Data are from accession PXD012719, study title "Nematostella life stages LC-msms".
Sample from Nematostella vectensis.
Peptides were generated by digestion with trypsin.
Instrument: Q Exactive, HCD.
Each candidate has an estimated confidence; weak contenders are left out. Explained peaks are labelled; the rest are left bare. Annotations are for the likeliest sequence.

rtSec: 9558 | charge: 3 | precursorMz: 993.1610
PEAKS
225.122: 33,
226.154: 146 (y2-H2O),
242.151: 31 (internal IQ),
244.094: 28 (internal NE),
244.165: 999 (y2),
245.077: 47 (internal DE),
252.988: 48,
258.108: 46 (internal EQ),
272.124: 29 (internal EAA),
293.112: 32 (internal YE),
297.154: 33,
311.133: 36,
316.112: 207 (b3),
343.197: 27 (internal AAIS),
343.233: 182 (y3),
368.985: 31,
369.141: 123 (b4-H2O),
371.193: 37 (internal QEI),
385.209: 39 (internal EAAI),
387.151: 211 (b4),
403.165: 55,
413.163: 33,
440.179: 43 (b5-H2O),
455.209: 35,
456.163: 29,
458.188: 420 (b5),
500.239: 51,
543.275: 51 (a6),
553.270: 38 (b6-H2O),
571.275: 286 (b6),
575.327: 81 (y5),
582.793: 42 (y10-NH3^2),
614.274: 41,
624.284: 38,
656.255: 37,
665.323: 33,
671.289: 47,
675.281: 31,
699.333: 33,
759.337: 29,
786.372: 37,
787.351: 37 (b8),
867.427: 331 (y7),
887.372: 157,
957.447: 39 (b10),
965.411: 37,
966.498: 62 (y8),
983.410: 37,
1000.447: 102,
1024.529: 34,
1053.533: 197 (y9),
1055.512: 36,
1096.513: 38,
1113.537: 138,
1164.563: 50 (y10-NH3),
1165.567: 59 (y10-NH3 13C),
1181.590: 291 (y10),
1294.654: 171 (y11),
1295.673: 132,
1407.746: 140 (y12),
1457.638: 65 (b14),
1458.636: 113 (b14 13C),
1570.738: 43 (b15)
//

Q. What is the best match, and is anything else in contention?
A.
- ADEAAISEGLNEQEILIQSVYETMVPK (prob. 99%)

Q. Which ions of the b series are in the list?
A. b3, b4, b5, b6, b8, b10, b14 and b15.

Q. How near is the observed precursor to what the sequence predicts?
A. Theoretical m/z 993.1619; mass error -0.9 ppm.

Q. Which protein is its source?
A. Dynein heavy chain, cytoplasmic (NEMVEDRAFT_v1g241316, A7RXA1), residues 2124 to 2150.

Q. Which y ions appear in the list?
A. y2, y3, y5, y7, y8, y9, y10, y11 and y12.